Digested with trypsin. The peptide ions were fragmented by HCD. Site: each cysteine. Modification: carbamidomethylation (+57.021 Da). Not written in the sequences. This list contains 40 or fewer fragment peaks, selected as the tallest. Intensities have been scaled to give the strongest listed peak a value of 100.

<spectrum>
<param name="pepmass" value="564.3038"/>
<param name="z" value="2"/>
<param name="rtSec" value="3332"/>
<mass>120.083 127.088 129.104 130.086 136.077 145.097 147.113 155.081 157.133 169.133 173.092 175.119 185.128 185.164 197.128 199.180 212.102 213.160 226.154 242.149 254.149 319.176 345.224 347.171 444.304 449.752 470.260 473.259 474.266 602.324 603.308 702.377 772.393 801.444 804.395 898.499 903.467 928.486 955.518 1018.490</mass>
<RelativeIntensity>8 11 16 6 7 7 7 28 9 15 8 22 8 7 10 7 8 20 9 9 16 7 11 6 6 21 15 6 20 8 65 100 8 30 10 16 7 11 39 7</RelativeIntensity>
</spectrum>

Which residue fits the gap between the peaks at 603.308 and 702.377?
A gap of 99.069 fits valine (V), residue mass 99.068.

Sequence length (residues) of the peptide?
11 residues long.

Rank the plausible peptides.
{"ATGPVVEQ[+0.9840]AVR": "secure, 99%"}

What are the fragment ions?
175.12 -> y1 +R, 345.22 -> y3 +AV, 474.27 -> y4 +Q[+0.9840], 603.31 -> y5 +E, 702.38 -> y6 +V, 801.44 -> y7 +V, 898.50 -> y8 +P, 449.75 -> y8^2, 955.52 -> y9 +G, 173.09 -> b2 +AT, 155.08 -> b2-18, 212.10 -> b3-18, 145.10 -> a2, 169.13 -> internal PV-28, 197.13 -> internal PV, 254.15 -> internal GPV